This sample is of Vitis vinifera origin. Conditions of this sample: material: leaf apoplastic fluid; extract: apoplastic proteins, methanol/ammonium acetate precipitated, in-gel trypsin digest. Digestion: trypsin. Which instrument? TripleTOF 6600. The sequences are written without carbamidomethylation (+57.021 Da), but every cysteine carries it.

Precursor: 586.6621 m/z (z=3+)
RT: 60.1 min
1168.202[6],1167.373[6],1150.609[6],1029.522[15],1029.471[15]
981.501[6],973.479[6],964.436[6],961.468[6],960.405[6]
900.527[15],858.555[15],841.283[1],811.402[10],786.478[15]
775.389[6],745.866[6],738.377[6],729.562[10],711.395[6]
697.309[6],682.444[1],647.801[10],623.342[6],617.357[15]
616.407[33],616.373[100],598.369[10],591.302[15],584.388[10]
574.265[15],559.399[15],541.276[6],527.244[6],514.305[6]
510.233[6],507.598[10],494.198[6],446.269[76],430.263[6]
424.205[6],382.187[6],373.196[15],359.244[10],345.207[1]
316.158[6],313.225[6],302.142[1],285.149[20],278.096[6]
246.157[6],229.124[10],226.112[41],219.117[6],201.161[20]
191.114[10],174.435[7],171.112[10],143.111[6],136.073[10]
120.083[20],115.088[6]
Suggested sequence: FAPQFPGLNGLGLSIAR
Assignment confidence: about even
Close rivals: FAPQFPGLNGLGLSLAR (about even)
Mass alone cannot separate the I and L versions.
Fragment matches, assuming the first:
- 120.08: immonium F
- 171.11: int GL
- 191.11: a2
- 219.12: b2
- 229.12: y2-NH3
- 246.16: y2
- 316.16: b3
- 359.24: y3
- 446.27: y4
- 574.27: b5-NH3
- 591.30: b5
- 598.37: y6-H2O
- 616.37: y6
- 786.48: y8
- 900.53: y9
- 1029.52: b10